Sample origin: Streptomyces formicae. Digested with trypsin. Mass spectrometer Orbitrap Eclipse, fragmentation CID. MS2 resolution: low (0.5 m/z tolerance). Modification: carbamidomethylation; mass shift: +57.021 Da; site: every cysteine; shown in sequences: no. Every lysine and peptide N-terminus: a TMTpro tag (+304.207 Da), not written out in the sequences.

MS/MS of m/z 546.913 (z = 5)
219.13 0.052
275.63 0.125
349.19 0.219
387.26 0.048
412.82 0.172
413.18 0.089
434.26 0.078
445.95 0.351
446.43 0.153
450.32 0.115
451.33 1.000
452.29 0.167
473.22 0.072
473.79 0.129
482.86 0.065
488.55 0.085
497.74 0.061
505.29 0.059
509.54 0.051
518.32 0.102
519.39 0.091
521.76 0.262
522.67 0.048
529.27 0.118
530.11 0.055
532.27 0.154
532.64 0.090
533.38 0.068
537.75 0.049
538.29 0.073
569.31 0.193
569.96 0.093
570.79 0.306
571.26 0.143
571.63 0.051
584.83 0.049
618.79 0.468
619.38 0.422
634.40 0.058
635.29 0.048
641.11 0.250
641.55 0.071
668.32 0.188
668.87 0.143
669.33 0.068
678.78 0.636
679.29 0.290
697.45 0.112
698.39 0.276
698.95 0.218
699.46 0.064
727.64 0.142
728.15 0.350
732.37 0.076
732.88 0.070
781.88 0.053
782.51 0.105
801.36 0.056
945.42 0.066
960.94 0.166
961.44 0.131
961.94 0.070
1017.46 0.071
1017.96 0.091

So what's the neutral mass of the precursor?
In daltons, 2729.529, from (m/z − 1.00728) × 5.

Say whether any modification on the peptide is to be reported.
No modification to report.

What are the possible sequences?
HVEIPEQVVQVNDEIFVK (99%)

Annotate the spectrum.
y2++	275.63
y3++	349.19
y1-NH3	434.26
y1	451.33
y1 iso1	452.29
b6++	505.29
b7++	569.31
y7++	584.83
b8++	618.79
y8++	634.40
b9++	668.32
y3	697.45
y9++	698.39
b10++	732.37
b11++	781.88
b14++	960.94
b15++	1017.96

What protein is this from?
Small ribosomal subunit protein bS1 (KY5_1952c, A0A291Q595), residues 333 to 350 (shared; other genes: 1).

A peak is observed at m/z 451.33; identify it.
The peak at m/z 451.33 is the ion y1, which here means the last residue (K), charge 1+.